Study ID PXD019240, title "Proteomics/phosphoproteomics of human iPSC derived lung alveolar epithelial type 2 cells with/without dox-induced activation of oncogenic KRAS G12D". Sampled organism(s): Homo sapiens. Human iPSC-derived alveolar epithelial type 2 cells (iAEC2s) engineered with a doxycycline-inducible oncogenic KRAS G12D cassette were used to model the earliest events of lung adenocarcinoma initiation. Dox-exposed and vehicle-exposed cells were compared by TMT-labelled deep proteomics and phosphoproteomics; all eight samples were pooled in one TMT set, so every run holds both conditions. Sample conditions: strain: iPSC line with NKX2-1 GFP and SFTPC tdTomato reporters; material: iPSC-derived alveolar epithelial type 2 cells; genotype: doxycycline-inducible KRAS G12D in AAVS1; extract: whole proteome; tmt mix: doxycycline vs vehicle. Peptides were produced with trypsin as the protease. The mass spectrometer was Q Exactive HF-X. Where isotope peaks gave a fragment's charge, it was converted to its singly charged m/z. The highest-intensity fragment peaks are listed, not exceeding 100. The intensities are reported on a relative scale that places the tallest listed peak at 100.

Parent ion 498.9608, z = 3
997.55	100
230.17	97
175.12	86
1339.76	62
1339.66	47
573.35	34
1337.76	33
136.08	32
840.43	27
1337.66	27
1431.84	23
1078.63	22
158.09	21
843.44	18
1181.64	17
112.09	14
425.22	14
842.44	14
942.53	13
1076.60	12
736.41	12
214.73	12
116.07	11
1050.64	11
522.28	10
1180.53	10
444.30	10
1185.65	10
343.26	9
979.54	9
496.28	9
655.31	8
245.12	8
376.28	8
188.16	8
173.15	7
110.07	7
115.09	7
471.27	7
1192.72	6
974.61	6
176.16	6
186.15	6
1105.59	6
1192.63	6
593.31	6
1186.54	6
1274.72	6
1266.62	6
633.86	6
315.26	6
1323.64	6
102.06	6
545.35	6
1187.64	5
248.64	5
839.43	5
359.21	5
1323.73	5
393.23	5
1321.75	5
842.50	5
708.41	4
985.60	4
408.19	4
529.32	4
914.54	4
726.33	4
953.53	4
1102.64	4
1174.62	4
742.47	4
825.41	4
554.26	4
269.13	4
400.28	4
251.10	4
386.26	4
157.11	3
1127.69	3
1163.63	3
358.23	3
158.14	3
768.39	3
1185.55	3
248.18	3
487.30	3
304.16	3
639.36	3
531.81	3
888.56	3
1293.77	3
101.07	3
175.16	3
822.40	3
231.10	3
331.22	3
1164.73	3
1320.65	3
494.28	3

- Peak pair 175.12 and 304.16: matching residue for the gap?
  Here the gap is 129.04, a match for glutamate (E) with its residue mass of 129.04.

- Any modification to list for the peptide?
  Yes, specifically a TMT 6/10/11-plex tag on the N-terminus and a TMT 6/10/11-plex tag on K5.

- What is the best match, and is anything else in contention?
  (tmt)-YEAQK(tmt)LER (98%)

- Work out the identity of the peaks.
  101.07,imm(Q)
102.06,imm(E)
112.09,imm(R-NH3)
136.08,imm(Y)
157.11,y1-H2O+
158.09,y1-NH3+
175.12,y1+
230.17,cleaved tag
304.16,y2+
393.23,b1+
487.30,y6++
494.28,a2+
522.28,b2+
593.31,b3+
1050.64,a5+
1078.63,b5+
1102.64,y7+

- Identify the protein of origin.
  Cytosolic acyl coenzyme A thioester hydrolase (ACOT7, O00154), residues 194 to 201.

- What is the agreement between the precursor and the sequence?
  Taking 498.9609 as the calculated m/z, the error equals -0.1 ppm.

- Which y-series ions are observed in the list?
  y1, y2, y6 and y7.